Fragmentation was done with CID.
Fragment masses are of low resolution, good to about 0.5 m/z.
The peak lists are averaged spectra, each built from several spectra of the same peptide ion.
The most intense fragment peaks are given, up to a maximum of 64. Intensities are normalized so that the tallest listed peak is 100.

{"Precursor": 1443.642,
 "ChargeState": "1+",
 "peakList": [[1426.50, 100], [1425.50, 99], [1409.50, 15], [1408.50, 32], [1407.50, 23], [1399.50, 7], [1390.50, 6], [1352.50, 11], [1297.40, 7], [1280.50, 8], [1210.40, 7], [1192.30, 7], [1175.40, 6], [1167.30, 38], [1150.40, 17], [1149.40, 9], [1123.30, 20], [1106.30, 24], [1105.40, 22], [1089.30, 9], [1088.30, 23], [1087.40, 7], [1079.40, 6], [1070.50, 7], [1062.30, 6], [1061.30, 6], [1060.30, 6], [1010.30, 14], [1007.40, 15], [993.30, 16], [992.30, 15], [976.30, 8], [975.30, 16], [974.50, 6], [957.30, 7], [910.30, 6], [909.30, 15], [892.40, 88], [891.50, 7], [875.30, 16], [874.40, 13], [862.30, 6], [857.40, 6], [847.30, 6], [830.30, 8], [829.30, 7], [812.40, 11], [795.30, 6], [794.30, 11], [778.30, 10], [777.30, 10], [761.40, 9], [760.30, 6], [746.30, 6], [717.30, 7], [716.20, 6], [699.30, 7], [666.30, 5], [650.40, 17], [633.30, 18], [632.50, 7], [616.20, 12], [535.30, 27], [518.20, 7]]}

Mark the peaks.
y5 535.30
y6 +D 650.40
y8 +NQ 892.40
y9 +D 1007.40
y10 +C[Carbamidomethyl] 1167.30
y11 +I 1280.50
b6 794.30
b7 +D 909.30
b8 +T 1010.30
b9 +I 1123.30
y6-NH3 633.30
y8-H2O 874.40
y10-H2O 1149.40
y10-NH3 1150.40
b8-H2O 992.30
b9-H2O 1105.40
precursor-H2O 1425.50
precursor-NH3 1426.50
b6 iso1 795.30
b7 iso1 910.30

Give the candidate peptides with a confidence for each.
YIC[Carbamidomethyl]DNQDTISSK [99%]

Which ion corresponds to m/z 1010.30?
The ion observed at m/z 1010.30 is b8. It represents the first 8 residues (YICDNQDT), charge 1+.

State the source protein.
Albumin (ALB, P02769), residues 286 to 297.

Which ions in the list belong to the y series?
y5, y6, y8, y9, y10 and y11.

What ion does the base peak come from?
The peak at m/z 1426.50 comes from precursor-NH3, that is, the whole peptide after loss of ammonia.